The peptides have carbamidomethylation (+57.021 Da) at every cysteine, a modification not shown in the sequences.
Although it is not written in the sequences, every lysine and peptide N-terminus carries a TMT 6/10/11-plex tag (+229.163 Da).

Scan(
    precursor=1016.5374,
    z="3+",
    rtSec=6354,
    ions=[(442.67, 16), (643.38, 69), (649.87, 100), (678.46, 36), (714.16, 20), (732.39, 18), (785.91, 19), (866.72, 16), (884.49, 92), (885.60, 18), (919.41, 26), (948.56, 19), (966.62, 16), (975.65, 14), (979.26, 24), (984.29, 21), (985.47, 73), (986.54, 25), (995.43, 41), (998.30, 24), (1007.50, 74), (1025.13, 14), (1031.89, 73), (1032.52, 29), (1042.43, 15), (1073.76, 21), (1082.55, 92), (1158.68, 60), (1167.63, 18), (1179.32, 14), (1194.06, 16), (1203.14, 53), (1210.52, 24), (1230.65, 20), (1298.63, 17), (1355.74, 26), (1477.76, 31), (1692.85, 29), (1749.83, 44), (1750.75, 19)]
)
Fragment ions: 643.38 (y4); 884.49 (y7 +P(ox)GA); 442.67 (y7++); 1298.63 (y11); 649.87 (y11++); 1355.74 (y12 +G); 678.46 (y12++); 785.91 (y15++ +GSA); 919.41 (y18++ +GPI); 1031.89 (y21++ +GPA); 1158.68 (y24++ +GPV); 732.39 (b6); 985.47 (b9 +GPV); 1042.43 (b10 +G); 1210.52 (b12 +PA); 1477.76 (b15 +GPI); 1692.85 (b18 +GSA); 1749.83 (b19 +G); 1082.55 (b23++); 1167.63 (b25++ +P(ox)G); 1203.14 (b26++ +A); 866.72 (b19-H2O++); 1073.76 (b23-H2O++); 1194.06 (b26-H2O++); 885.60 (y7 iso1); 986.54 (b9 iso1); 1750.75 (b19 iso1)
Possible sequences:
* GSDGSVGPVGPAGPIGSAGPP(ox)GFP(ox)GAP(ox)GPK (prob. 0.35)

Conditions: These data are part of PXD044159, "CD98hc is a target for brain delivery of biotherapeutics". Sampled organism(s): Homo sapiens. Protease used: trypsin. For these measurements the instrument was Orbitrap Fusion and fragmentation was done by CID. The fragment scans are low resolution (about ±0.5 m/z).